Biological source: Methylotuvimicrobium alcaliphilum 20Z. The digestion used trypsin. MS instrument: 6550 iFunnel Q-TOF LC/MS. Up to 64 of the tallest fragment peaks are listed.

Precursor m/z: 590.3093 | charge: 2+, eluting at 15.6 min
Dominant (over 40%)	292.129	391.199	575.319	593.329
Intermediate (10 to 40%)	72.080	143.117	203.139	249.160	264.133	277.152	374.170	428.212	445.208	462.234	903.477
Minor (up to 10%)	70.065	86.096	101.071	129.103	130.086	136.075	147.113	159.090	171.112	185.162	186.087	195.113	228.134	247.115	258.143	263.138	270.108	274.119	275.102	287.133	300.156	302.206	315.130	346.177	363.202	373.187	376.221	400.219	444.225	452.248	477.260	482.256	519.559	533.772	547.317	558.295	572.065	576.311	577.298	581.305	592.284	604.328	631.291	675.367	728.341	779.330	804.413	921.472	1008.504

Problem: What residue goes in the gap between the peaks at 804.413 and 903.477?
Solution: They sit 99.064 apart, and that matches valine (V) (residue mass 99.068).

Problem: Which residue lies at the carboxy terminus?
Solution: Residue: lysine (K).

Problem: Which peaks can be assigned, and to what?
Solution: 277.152 b2; 72.080 immonium V; 249.160 a2; 903.477 y9; 86.096 immonium L/I; 576.311 b5; 136.075 immonium Y; 804.413 y8; 604.328 y6; 675.367 y7; 376.221 b3; 129.103 y1-18; 547.317 y5; 452.248 y9^2+; 558.295 b5-18; 147.113 y1; 533.772 y10^2+; 130.086 y1-17; 581.305 precursor-18^2+

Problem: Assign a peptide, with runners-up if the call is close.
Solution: LYVEAGTDIAK (prob. 0.90)